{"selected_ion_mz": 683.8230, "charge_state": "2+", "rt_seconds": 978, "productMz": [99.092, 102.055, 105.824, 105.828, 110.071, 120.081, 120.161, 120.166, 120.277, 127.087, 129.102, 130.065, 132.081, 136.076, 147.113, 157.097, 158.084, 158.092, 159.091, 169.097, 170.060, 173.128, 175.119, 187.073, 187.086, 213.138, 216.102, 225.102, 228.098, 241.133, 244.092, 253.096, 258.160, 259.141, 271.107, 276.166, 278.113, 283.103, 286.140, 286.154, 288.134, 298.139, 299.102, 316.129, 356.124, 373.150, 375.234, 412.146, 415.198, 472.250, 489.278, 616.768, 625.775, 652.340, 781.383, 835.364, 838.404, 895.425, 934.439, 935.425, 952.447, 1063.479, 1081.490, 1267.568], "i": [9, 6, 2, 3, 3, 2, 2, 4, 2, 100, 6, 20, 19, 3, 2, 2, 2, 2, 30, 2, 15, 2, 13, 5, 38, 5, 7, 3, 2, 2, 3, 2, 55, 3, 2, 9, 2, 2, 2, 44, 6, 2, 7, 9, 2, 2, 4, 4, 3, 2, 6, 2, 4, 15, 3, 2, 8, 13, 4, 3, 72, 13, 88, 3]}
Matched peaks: y10 = 1081.490, y9 = 952.447, a2 = 258.160, b2 = 286.154, Imm-W = 159.091, y5 = 652.340, y8 = 895.425, y1 = 175.119, y10-H2O = 1063.479, y2 = 276.166, internal WE = 316.129, y7 = 838.404, y4 = 489.278, internal WE-CO = 288.134, Imm-E = 102.055, internal EG = 187.073, y9-H2O = 934.439, y11-NH3++ = 625.775, y3 = 375.234, Imm-Y = 136.076, y11 = 1267.568, y9-NH3 = 935.425, b3 = 415.198, y6 = 781.383, y2-NH3 = 259.141, internal EGG = 244.092, y4-NH3 = 472.250, y1-NH3 = 158.092, internal YN = 278.113, internal WEG = 373.150
First choice: VWEGGGEYNVTR
Assignment confidence: 99%
PTMs: none
Formula: C60H87N17O20
Calculated monoisotopic mass: 1365.6313 Da
Error: +0.1 ppm
Matched intensity: 61%
Cleavages seen: 11 of 11
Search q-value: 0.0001
Protein: PfkB domain protein (Cst_c08190, L7VMX6)
Residues: 41-52
Taxon: Thermoclostridium stercorarium
Observed mass: 1365.631 Da
Order taken from the database: none

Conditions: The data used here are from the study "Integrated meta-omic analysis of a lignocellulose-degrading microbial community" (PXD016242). Conditions of this sample: organism: SEM1b microbial consortium (Ruminiclostridium thermocellum, Coprothermobacter proteolyticus, Methanothermobacter thermautotrophicus and others); material: cells from culture; medium: spruce cellulose medium; time: 13 h. enzyme=trypsin. The fragmentation method was HCD, and the measurements were made on Q Exactive.